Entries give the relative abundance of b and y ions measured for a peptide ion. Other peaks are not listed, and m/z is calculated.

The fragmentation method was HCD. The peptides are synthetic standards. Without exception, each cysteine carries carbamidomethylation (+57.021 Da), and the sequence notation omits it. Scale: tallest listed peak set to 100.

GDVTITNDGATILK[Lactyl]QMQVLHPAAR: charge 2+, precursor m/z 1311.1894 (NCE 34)
173.056/2.9 [b2]
175.119/14.3 [y1]
246.156/4.8 [y2]
272.124/13.8 [b3]
317.193/5.4 [y3]
373.172/23.1 [b4]
414.246/100.0 [y4]
486.256/4.0 [b5]
551.305/35.1 [y5]
587.304/3.5 [b6]
664.389/15.0 [y6]
763.457/11.0 [y7]
891.516/12.5 [y8]
1022.556/17.2 [y9]
1150.615/21.6 [y10]
1350.731/32.2 [y11]
1463.815/29.3 [y12]
1576.899/13.1 [y13]
1677.947/14.1 [y14]
1806.005/13.3 [y16]
1921.032/4.0 [y17]

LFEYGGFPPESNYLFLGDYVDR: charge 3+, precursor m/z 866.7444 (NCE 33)
175.119/38.9 [y1]
195.111/4.5 [y3++]
261.160/31.5 [b2]
290.146/4.8 [y2]
389.214/4.6 [y3]
390.202/20.5 [b3]
552.278/49.9 [y4]
610.287/1.8 [b5]
667.305/18.2 [y5]
667.309/18.2 [b6]
724.326/100.0 [y6]
814.377/13.3 [b7]
837.410/63.2 [y7]
844.402/3.5 [y14++]
892.928/28.4 [y15++]
966.462/3.4 [y16++]
984.479/85.6 [y8]
1097.563/34.5 [y9]
1137.525/2.5 [b10]
1224.557/1.9 [b11]
1260.626/9.7 [y10]
1338.600/7.4 [b12]
1374.669/3.0 [y11]
1461.701/4.7 [y12]
1501.663/5.2 [b13]
1590.743/1.7 [y13]
1687.796/3.4 [y14]

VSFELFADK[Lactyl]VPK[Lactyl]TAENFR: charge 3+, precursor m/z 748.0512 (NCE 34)
175.119/8.3 [y1]
187.108/3.1 [b2]
322.187/2.0 [y2]
334.176/2.0 [b3]
369.182/1.8 [y6++]
436.230/4.9 [y3]
463.219/5.6 [b4]
469.241/1.0 [y7++]
517.767/34.1 [y8++]
565.273/2.9 [y4]
567.301/0.9 [y9++]
576.303/4.6 [b5]
636.310/9.3 [y5]
723.371/2.9 [b6]
737.358/26.8 [y6]
794.408/2.3 [b7]
909.435/4.5 [b8]
937.474/11.0 [y7]
1028.523/0.9 [y16++]
1034.517/100.0 [b17++]
1034.526/100.0 [y8]
1109.551/1.9 [b9]
1133.595/5.6 [y9]
1208.620/1.1 [b10]

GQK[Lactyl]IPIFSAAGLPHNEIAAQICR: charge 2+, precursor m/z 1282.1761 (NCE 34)
175.119/3.9 [y1]
186.087/7.5 [b2]
386.203/100.0 [b3]
499.287/6.8 [b4]
596.340/2.4 [b5]
654.828/3.9 [y11++]
856.493/1.5 [b7]
1255.704/1.0 [b12]
1478.753/4.8 [y13]
1854.928/1.5 [y17]

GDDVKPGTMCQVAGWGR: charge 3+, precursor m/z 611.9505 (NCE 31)
173.056/14.4 [b2]
175.119/9.1 [y1]
209.614/0.7 [y3++]
232.140/9.0 [y2]
273.643/1.7 [y5++]
288.083/22.1 [b3]
323.177/0.1 [y6++]
385.688/0.1 [b8++]
387.151/15.8 [b4]
418.220/8.1 [y3]
451.208/2.2 [b9++]
467.222/1.6 [y8++]
475.241/49.3 [y4]
531.223/1.8 [b10++]
546.278/100.0 [y5]
595.252/2.2 [b11++]
644.787/2.0 [b12++]
645.347/35.2 [y6]
660.303/7.2 [y12++]
669.320/1.5 [b7]
724.350/6.1 [y13++]
770.368/11.2 [b8]
773.405/21.5 [y7]
773.885/2.3 [y14++]
830.366/0.1 [b16++]
831.398/2.9 [y15++]
901.408/9.1 [b9]
933.436/9.4 [y8]
1061.439/6.5 [b10]
1064.476/1.3 [y9]
1165.524/0.1 [y10]
1189.498/5.9 [b11]
1222.546/0.4 [y11]
1319.598/2.8 [y12]

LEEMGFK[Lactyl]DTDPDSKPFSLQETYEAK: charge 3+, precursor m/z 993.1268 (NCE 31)
147.113/31.9 [y1]
218.150/24.9 [y2]
243.134/100.0 [b2]
347.193/5.4 [y3]
372.177/44.4 [b3]
503.217/8.7 [b4]
560.238/5.5 [b5]
656.825/4.7 [y11++]
720.872/9.0 [y12++]
764.388/8.9 [y13++]
868.405/15.3 [y7]
870.428/37.2 [y15++]
907.423/8.0 [b7]
927.941/5.4 [y16++]
955.430/3.6 [b16++]
981.489/11.8 [y8]
1035.979/38.0 [y18++]
1068.521/11.2 [y9]
1123.498/2.3 [b9]
1136.037/27.4 [y19++]
1209.571/6.9 [y20++]
1215.589/4.9 [y10]
1238.082/5.2 [y21++]
1312.642/45.8 [y11]
1527.769/20.2 [y13]
1642.796/10.9 [y14]
1739.849/14.2 [y15]